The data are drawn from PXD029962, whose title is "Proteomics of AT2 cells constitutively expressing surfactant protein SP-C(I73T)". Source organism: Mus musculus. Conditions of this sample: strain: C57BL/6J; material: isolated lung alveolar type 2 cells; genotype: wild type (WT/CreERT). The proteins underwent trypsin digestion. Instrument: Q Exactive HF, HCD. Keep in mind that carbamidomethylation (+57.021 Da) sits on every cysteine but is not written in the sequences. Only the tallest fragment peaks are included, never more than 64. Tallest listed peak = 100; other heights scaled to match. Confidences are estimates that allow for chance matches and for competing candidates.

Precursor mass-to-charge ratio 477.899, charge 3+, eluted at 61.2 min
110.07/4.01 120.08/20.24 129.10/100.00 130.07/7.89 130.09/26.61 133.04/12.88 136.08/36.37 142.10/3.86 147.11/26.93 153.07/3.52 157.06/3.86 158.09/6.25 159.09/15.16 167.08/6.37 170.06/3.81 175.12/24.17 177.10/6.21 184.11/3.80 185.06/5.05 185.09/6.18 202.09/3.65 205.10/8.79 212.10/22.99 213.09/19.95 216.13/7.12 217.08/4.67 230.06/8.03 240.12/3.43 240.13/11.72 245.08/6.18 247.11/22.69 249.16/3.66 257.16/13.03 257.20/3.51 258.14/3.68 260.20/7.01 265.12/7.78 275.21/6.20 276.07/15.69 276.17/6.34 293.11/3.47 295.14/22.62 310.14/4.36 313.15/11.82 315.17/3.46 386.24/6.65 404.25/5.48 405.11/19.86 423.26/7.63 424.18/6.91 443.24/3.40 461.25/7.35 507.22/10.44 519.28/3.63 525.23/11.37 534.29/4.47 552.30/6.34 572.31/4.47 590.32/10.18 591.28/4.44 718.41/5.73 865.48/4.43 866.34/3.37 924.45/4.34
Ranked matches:
1) EYSKEGWEYLK (prob. 99%)
Modified residues: none
Theoretical neutral mass: 1430.6718 Da
Share of listed intensity explained: 37%
Protein's organism: Mus musculus
Order not fixed by the main ion series: E1-Y2, S3-K4, E5-W7
Explained peaks:
129.10,y1-H2O
130.09,y1-NH3
136.08,immonium Y
147.11,y1
159.09,immonium W
260.20,y2
265.12,a2
293.11,b2
310.14,b5-H2O(2+)
315.17,internal KEG
423.26,y3
534.29,y4-H2O
552.30,y4
924.45,y7